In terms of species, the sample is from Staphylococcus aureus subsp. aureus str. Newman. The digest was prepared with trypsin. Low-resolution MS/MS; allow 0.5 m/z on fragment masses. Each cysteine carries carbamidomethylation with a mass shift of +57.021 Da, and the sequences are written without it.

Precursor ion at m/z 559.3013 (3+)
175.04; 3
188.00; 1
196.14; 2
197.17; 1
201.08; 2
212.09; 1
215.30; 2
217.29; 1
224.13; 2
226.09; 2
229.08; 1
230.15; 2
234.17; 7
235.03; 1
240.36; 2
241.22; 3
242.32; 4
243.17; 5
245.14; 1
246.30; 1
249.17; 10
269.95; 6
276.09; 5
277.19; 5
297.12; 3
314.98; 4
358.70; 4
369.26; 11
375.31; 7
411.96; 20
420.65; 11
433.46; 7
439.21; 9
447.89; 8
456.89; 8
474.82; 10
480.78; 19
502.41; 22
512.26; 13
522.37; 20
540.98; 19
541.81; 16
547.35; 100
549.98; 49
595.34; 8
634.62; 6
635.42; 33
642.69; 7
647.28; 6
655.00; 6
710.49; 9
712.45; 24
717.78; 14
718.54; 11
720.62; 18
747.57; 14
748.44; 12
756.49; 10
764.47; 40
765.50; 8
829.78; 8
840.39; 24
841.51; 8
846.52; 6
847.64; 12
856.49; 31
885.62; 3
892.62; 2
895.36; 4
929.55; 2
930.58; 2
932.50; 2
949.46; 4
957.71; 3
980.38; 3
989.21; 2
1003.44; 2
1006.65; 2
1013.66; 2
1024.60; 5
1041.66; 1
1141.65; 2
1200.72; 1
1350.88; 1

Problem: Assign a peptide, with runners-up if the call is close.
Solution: QIKVEEGQEIFVEK
Est. probability: 99%

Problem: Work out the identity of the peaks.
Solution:
- 764.47: y6
- 635.42: y5
- 522.37: y4
- 747.57: y6-NH3
- 717.78: y12++
- 512.26: b9-H2O++
- 756.49: b13-H2O++ or a7
- 710.49: b6-NH3
- 456.89: b8++
- 595.34: y10-H2O++
- 447.89: b8-H2O++
- 375.31: y3
- 276.09: y2
- 1024.60: b9-NH3
- 949.46: y8
- 242.32: b2
- 892.62: y7
- 224.13: b2-H2O
- 932.50: y8-NH3
- 1041.66: b9

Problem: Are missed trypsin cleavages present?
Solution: Yes: after K3 (1 in all).

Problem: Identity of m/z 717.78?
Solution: The peak at m/z 717.78 belongs to y12++, i.e. the last 12 residues (KVEEGQEIFVEK), charge 2+.

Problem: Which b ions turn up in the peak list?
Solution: b2, b8 and b9.